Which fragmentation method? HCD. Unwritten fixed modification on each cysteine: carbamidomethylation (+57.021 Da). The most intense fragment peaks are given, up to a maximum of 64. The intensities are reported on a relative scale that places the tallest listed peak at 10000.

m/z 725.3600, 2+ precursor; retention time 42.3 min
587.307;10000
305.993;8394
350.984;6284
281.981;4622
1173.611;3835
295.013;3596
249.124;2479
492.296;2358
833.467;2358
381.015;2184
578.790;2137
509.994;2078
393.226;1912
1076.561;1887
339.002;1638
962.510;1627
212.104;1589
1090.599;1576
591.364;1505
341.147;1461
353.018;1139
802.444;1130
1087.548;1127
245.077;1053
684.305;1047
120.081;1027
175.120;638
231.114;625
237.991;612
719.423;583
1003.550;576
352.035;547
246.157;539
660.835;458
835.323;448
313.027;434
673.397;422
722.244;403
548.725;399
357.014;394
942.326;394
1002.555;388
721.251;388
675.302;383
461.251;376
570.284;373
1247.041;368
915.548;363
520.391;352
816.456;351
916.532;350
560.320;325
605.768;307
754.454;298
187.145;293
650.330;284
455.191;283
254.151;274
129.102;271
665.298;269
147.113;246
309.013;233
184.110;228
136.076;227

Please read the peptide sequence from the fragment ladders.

The precursor m/z of 725.3600 at charge 2+ translates to a neutral mass of 1448.705 Da.

y series, C-terminal residue first, counted from water plus a proton (19.018):
y1 175.120: +156.102 = R
y2 246.157: +71.037 = A
y3 393.226: +147.069 = F
y4 492.296: +99.070 = V
y5 591.364: +99.068 = V
y6 719.423: +128.059 = Q
y7 833.467: +114.044 = N
y8 962.510: +129.043 = E
y9 1076.561: +114.051 = N
y10 1173.611: +97.050 = P
Subtracting the last y ion from MH+: 276.10 = a gap (could be E + F, in either order)

Partial sequence: [gap 276.10]PNENQVVFAR.

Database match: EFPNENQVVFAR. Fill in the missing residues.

Gap 276.10 -> EF (276.111)
Calculated mass 1448.705 Da; observed 1448.705 Da.

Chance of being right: 0.90
Marked peaks: 175.12 y1, 246.16 y2, 393.23 y3, 492.30 y4, 591.36 y5, 719.42 y6, 833.47 y7, 962.51 y8, 1076.56 y9, 1173.61 y10, 587.31 y10++, 578.79 y10-NH3++, 249.12 a2, 341.15 internal PNE, 455.19 internal PNEN, 120.08 immonium F